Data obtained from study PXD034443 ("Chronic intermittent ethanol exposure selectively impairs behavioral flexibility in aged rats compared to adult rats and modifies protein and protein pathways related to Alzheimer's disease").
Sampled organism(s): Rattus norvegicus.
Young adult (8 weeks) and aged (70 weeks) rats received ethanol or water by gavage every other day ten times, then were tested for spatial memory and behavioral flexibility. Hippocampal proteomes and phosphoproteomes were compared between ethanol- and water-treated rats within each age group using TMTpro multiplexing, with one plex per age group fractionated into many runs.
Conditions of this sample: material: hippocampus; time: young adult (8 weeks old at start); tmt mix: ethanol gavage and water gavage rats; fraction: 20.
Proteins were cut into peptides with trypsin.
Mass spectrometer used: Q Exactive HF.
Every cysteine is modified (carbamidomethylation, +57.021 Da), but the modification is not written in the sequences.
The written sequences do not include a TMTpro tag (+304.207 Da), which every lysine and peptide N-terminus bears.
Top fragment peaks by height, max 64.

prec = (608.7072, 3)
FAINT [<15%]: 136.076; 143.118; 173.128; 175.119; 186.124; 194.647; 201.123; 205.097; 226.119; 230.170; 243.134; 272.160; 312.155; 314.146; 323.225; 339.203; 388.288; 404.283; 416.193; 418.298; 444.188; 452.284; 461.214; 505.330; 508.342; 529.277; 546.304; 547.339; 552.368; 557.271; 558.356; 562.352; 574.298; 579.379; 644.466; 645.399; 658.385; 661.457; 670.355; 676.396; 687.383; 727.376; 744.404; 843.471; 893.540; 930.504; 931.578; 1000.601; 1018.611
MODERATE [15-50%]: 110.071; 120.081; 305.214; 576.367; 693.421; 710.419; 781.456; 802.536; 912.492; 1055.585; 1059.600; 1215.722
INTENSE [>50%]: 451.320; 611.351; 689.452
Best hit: VTALIESLNQK (prob. 0.99)
Modified residues: only the fixed ones
Formula: C69[13C]14H144N16[15N]4O24
Precursor error: -0.9 ppm
Cleavages seen: 10 of 10
Protein's organism: Rattus norvegicus
Order not fixed by the main ion series: none
Annotated peaks: 305.214 tag ion | 404.283 b1+ | 451.320 y1+ | 505.330 b2+ | 558.356 b3-H2O+ | 562.352 y2-NH3+ | 576.367 b3+ | 579.379 y2+ | 661.457 a4+ | 676.396 y3-NH3+ | 689.452 b4+ | 693.421 y3+ | 802.536 b5+ | 893.540 y5+ | 931.578 b6+ | 1000.601 b7-H2O+ | 1018.611 b7+